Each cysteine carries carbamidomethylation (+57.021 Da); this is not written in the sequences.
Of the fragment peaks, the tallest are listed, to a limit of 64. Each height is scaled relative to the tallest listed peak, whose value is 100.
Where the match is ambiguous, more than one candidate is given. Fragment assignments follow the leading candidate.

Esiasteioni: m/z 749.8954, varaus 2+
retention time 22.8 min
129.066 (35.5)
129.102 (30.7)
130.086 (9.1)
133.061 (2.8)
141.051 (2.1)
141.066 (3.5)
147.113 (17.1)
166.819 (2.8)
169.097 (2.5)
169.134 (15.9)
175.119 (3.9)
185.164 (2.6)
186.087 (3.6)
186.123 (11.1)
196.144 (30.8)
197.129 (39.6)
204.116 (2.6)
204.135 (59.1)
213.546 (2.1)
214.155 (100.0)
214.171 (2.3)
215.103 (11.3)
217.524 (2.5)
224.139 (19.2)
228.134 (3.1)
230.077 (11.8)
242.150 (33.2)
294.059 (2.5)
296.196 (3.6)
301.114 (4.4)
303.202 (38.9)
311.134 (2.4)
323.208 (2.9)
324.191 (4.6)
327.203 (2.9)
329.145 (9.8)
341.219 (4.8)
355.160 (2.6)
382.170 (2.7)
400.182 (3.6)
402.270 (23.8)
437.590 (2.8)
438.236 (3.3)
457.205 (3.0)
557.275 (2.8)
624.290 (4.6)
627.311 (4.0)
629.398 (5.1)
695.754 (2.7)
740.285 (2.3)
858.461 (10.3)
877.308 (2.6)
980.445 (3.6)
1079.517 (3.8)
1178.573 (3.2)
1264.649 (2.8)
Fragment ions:
214.155: a2
204.135: y2
303.202: y3
129.066: int AG
242.150: b2
129.102: y1-H2O
402.270: y4
224.139: b2-H2O
147.113: y1
230.077: int DN
215.103: int VD
186.123: y2-H2O
858.461: y10
329.145: int VDN
130.086: y1-NH3
629.398: y7
341.219: b3
324.191: b3-NH3
301.114: int DNA
1079.517: b12-H2O
400.182: int VDNA
980.445: b11-H2O
186.087: int NA
438.236: b4-H2O
1178.573: b13-H2O
228.134: int GAV
323.208: b3-H2O
327.203: int GAVV
Assignment: QIVDNAGGDGAVVVGK
Match probability: 99%
Other possibilities: n/a
Chemical formula: C63H107N19O23
Theoretical neutral mass: 1497.7787 Da
Intensity explained: 75%
Cleavages seen: 8 of 15
Measured neutral mass: 1497.776 Da
Order not shown by the fragments: Q1-I2, D4-A6, G7-D9, G10-V12

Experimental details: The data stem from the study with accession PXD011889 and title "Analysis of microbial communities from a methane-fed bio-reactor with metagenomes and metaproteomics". Microbial communities from a methane-fed bioreactor using selenate as the electron acceptor were studied to link community members to methane oxidation and selenate reduction. Metagenomes from biological replicates served as the protein database for metaproteomic detection of expressed proteins. Experimental condition: organism: bioreactor microbial community (Methylocystis, Pseudoxanthomonas, Meiothermus); treatment: methane with selenate as electron acceptor. Cleavage enzyme: trypsin. The peptide ions were fragmented by HCD; the mass spectrometer was Q Exactive Plus.